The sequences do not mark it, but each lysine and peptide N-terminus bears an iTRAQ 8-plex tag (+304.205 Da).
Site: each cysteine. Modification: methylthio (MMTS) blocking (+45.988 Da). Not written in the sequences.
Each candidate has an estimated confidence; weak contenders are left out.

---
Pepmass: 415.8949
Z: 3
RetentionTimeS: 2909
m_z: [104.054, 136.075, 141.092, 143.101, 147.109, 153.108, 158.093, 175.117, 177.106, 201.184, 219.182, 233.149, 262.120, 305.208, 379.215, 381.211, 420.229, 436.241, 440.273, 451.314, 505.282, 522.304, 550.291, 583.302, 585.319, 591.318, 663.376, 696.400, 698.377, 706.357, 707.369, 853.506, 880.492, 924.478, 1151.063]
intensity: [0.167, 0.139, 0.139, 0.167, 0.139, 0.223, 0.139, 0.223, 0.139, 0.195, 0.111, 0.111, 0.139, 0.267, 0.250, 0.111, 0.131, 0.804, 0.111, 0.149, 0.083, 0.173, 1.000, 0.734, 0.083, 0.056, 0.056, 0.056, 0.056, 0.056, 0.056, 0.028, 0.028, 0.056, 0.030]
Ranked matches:
#1 MNIFGGFR - almost certain
Modified residues: only the fixed ones; Error: -1.1 ppm; Bond coverage: 6 of 7; Source protein: Mitochondrial adenyl nucleotide antiporter SLC25A24 (SLC25A24, Q6NUK1); Measured neutral mass: 1244.663 Da; Residues whose order the peaks leave open: F4-G5
Fragment matches:
- y1, 175.117
- y3, 379.215
- y5, 583.302
- b1, 436.241
- b2, 550.291
- b3, 663.376
- b6, 924.478
- y1-NH3, 158.093
- a2, 522.304
- imm(M), 104.054
- whole tag, 305.208

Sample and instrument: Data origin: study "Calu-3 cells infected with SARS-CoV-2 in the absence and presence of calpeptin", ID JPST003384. The analysed material came from Homo sapiens. Experimental condition: strain: Calu-3; material: cells. Enzymatic digestion was performed using trypsin. These spectra were measured on TripleTOF 5600.